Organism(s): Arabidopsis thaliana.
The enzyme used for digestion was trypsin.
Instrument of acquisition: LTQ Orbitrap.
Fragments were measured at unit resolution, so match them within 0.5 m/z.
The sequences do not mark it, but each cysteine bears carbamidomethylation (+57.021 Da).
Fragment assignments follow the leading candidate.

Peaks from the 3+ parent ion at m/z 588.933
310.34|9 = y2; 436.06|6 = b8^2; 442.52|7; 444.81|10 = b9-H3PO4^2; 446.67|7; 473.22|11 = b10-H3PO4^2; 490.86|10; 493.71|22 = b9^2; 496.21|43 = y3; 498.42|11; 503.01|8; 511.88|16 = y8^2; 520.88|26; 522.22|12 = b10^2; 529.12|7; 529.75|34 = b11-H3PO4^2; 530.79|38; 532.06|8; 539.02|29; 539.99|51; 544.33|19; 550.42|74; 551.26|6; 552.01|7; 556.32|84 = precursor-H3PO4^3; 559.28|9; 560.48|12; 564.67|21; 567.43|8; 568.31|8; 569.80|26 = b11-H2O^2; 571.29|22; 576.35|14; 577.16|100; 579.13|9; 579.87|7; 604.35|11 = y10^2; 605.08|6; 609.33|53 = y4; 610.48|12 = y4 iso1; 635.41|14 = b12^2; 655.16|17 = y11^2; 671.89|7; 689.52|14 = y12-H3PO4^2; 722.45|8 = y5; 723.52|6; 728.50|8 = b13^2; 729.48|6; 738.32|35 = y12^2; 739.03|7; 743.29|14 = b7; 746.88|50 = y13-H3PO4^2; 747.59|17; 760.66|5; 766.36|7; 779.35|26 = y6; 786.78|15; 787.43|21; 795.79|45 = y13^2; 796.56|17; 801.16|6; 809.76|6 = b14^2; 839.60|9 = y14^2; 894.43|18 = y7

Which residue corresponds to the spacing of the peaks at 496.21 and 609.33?
A difference of 113.12 is observed; it matches leucine or isoleucine (L/I), residue mass 113.08.

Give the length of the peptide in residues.
Number of residues: 15.

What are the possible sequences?
SSDS[Phospho]TGKQDGLLWYK
Confidence in the match: 85%
Alternative assignments: SSDST[Phospho]GKQDGLLWYK 15%
Same sequence; the site is what is uncertain.

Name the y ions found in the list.
y2, y3, y4, y5, y6, y7, y8, y10, y11, y12, y13 and y14.

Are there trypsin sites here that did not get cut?
1 found, after K7.

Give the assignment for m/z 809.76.
The signal at m/z 809.76 corresponds to b14^2, namely the first 14 residues (SSDSTGKQDGLLWY), charge 2+.